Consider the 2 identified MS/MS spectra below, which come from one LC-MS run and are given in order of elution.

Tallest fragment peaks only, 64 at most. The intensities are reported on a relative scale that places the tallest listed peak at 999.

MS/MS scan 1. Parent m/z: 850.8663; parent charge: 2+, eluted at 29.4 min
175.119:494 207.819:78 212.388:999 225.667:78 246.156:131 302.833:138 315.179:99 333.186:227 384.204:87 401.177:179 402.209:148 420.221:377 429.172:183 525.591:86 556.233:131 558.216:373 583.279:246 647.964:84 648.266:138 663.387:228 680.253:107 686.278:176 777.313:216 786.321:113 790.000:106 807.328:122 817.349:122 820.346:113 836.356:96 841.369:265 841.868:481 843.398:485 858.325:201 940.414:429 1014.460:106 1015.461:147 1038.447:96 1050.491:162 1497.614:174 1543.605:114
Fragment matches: y(1) = 175.12; y(2) = 246.16; y(3)-H2O = 315.18; y(3) = 333.19; a(3) = 401.18; y(4)-H2O = 402.21; y(4) = 420.22; b(3) = 429.17; b(4) = 558.22; y(5) = 583.28; precursor-H2O 2+ = 841.87; y(7) = 843.40; b(7) = 858.33; y(8)-NH3 = 940.41; y(9) = 1014.46
Suggested sequence: KFEEEGNPYYSSAR with an aluminium ion in place of three protons (+23.958 Da); the site is not settled
Assignment confidence: 90%
Protein: Methylcrotonoyl-CoA carboxylase beta chain, mitochondrial (MCCC2, Q9HCC0)

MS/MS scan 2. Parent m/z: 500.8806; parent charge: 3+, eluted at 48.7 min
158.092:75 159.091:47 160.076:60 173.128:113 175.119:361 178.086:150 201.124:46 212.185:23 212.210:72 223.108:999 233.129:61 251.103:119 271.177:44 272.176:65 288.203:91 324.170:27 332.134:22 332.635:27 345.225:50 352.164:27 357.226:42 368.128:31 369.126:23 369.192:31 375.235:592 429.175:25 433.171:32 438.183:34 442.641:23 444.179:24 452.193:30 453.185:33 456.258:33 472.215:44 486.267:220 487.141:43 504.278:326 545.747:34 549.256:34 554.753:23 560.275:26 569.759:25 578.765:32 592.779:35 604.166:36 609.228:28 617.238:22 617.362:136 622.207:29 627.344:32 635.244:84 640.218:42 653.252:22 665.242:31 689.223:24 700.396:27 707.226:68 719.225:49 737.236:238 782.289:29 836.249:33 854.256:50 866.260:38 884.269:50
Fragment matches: y(1)-NH3 = 158.09; internal-SI-CO = 173.13; y(1) = 175.12; internal-SI = 201.12; a(2) = 223.11; b(2) = 251.10; y(2)-NH3 = 271.18; y(2) = 288.20; y(3)-H2O = 357.23; y(3) = 375.24; y(7) 2+ = 452.19; y(4)-H2O = 486.27; internal-SPYD[Cation:Al] = 487.14; y(4) = 504.28; y(5) = 617.36; y(6)-CH4SO = 700.40; b(6)-H2O = 719.23; b(6) = 737.24; b(7)-H2O = 866.26; b(7) = 884.27
Suggested sequence: SYSPYDM[Oxidation]LESIR, carrying an aluminium ion in place of three protons (+23.958 Da) at an undetermined site
Assignment confidence: 90%

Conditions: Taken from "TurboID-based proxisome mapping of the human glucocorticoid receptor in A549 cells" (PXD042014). This sample is of Homo sapiens origin. Sample conditions: strain: A549; material: cells; extract: streptavidin pull-down of biotinylated proteins. For digestion, trypsin was used. Spectra were recorded on Q Exactive HF using HCD fragmentation.